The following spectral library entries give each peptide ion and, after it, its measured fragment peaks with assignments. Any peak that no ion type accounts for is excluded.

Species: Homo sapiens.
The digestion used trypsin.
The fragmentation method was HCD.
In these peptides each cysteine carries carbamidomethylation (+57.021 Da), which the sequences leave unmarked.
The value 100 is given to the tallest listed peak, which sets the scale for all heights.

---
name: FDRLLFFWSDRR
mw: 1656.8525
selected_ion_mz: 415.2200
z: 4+
mz_array: [112.088,120.081,157.108,159.091,166.114,175.119,210.106,235.108,267.148,272.136,295.147,306.159,314.187,331.219,334.154,351.176,360.182,385.220,419.204,433.718,434.218,465.927,498.306,504.278,507.250,516.255,532.292,536.216,617.375,645.373,701.351,702.332,792.438,793.435]
intensity_array: [3,100,2,14,15,14,1,2,5,1,1,2,11,6,2,2,6,1,14,5,5,3,1,5,7,5,6,1,8,7,1,5,1,1]
label: ["R-NH3 immonium","F immonium","y1-H2O","W immonium","y2++","y1","b3++","a2","y4++","internal DR","internal FF","internal FW-CO","b5-H2O++","y2","internal FW","y5-H2O++","y5++","internal DRL","b3","y6++","y6++ isotope","y10+++","internal DRLL","y11+++","y7++","y4-NH3","b4","internal FWSD","a5","b5","y5-H2O","y5-NH3","b6","b6 isotope"]
Chance of being right: 99%

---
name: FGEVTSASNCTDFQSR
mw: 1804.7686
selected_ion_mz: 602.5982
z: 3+
mz_array: [101.071,102.055,120.081,131.081,133.043,158.092,159.077,171.076,173.129,175.119,177.102,183.113,187.072,189.087,201.123,202.082,205.098,217.081,229.118,262.152,275.080,276.134,286.140,306.145,334.140,360.151,373.185,377.111,387.189,390.211,405.214,433.209,457.197,516.245,534.254,537.278,652.306,674.311,692.321,753.353,761.352,893.410,913.384,1010.398,1027.423,1114.451]
intensity_array: [28,13,100,5,29,5,11,18,26,23,13,19,13,8,29,13,47,5,13,32,7,5,15,7,59,5,6,5,7,28,13,17,8,6,6,83,90,6,7,83,6,5,33,6,9,6]
label: ["Q immonium","E immonium","F immonium","internal SA-CO","C(cam) immonium","y1-NH3","internal SA","internal TS-H2O","internal VT-CO","y1","a2","internal VT-H2O","internal GE","internal TS","internal VT","internal SN","b2","internal TD","internal EV","y2","internal NC","internal FQ","internal GEV","a3","b3","internal SASN","y3-NH3","internal CTD","internal GEVT","y3","a4","b4","y7++","b5-H2O","b5","y4","y5","b7-H2O","b7","y6","b8-H2O","b9","y7","y8-NH3","y8","y9"]
Chance of being right: 99%

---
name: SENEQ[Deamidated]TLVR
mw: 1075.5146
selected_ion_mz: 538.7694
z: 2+
mz_array: [158.094,175.122,189.090,199.074,216.101,217.085,226.086,244.096,257.164,274.191,313.118,331.130,373.140,387.276,432.179,443.148,460.175,488.326,599.357,600.346,617.370,728.404,746.415,842.452,843.432,860.460,972.484]
intensity_array: [1,30,72,5,6,51,9,15,4,18,1,7,5,17,1,1,3,49,5,1,56,2,39,5,21,100,3]
label: ["y1-NH3","y1","a2","b2-H2O","internal EN-CO","b2","internal EN-H2O","internal EN","y2-NH3","y2","b3-H2O","b3","internal ENE","y3","a4","b4-NH3","b4","y4","y5-H2O","y5-NH3","y5","y6-H2O","y6","y7-H2O","y7-NH3","y7","y8-NH3"]
Chance of being right: 99%

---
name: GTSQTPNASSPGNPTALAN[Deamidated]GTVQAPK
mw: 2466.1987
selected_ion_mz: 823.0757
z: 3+
mz_array: [129.103,130.085,147.113,155.081,157.134,159.076,171.113,181.097,185.129,186.087,199.108,212.103,216.098,228.098,230.114,244.165,252.134,269.125,270.145,283.140,299.134,315.203,317.146,356.156,374.169,383.230,384.188,443.261,457.203,458.193,475.217,554.256,572.263,634.845,643.382,700.406,740.314,757.340,768.905,797.412,812.424,815.425,844.372,869.440,886.464,913.394,931.407,987.988,999.548,1070.587,1199.531,1250.655]
intensity_array: [5,3,14,4,5,10,12,20,5,3,10,12,10,4,4,27,13,28,11,4,5,16,4,12,4,5,4,11,29,6,33,6,13,20,4,25,4,5,6,4,5,100,5,4,96,6,5,11,40,25,5,6]
label: ["y1-H2O","y1-NH3","y1","internal PG","internal AL-CO","b2","internal TP-CO","internal TP-H2O","internal AL","internal NA","internal TP","internal PN","internal SQ","b3-H2O","internal QT","y2","internal PTA-H2O","internal PGN","internal PTA","internal PNA","internal TSQ-H2O","y3","internal TSQ","b4-H2O","b4","internal PTAL","internal TPNA","y4","b5-H2O","b5-NH3","b5","b6-H2O","b6","y13++","y6","y7","b8-NH3","b8","y16++","y8-H2O","y17++","y8","b9","y9-NH3","y9","b10-H2O","b10","y21-H2O++","y10","y11","b13","y13-H2O"]
Chance of being right: 99%